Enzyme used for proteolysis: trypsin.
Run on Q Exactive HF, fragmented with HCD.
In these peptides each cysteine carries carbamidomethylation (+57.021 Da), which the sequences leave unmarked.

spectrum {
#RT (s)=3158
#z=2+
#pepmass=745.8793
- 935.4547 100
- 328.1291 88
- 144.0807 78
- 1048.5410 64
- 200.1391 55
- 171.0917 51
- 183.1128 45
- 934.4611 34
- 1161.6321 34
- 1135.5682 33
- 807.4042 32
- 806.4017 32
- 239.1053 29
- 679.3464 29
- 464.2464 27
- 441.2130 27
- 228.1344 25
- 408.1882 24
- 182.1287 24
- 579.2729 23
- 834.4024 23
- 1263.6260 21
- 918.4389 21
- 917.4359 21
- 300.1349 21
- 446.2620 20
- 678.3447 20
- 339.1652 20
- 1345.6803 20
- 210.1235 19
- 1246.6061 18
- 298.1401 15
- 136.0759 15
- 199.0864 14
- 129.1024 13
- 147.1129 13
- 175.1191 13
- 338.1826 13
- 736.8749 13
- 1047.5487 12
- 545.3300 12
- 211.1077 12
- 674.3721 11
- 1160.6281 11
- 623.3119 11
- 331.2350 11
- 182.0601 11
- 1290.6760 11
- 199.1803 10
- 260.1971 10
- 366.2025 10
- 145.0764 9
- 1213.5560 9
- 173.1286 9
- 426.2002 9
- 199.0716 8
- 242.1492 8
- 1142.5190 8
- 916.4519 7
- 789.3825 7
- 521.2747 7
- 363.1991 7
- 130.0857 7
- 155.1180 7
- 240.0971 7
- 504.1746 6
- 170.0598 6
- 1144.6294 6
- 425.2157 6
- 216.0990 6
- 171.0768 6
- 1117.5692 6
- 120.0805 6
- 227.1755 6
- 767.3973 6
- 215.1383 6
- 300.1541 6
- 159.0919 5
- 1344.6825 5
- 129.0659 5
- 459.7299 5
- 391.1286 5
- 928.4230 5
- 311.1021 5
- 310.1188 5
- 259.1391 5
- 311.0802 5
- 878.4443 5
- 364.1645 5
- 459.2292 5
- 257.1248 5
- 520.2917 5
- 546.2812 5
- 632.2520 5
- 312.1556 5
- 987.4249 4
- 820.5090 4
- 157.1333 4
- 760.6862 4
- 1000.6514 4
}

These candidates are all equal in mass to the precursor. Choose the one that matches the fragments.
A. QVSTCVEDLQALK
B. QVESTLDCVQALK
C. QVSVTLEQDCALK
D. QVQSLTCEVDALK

Result: D, QVQSLTCEVDALK. Matched b and y ions by option: 5 for A, 6 for B, 5 for C and 12 for D.

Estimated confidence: 0.99
Fragment assignments: y1-H2O at 129.1024, y1-NH3 at 130.0857, y1 at 147.1129, a2 at 200.1391, b2-H2O at 210.1235, b2-NH3 at 211.1077, b2 at 228.1344, y2 at 260.1971, DAL internal at 300.1541, y3 at 331.2350, b3-H2O at 338.1826, b3-NH3 at 339.1652, TCE internal at 391.1286, b4-H2O at 425.2157, b4-NH3 at 426.2002, y4 at 446.2620, CEVD internal at 504.1746, y5 at 545.3300, y11-H2O++ at 623.3119, y6 at 674.3721, parent-H2O++ at 736.8749, y7 at 834.4024, y8-H2O at 917.4359, y8-H2O M+1 at 918.4389, b8-H2O at 928.4230, y8 at 935.4547, y9 at 1048.5410, y10 at 1135.5682, b10-H2O at 1142.5190, b11-H2O at 1213.5560, y11-NH3 at 1246.6061, y11 at 1263.6260, y12-H2O at 1344.6825, y12-NH3 at 1345.6803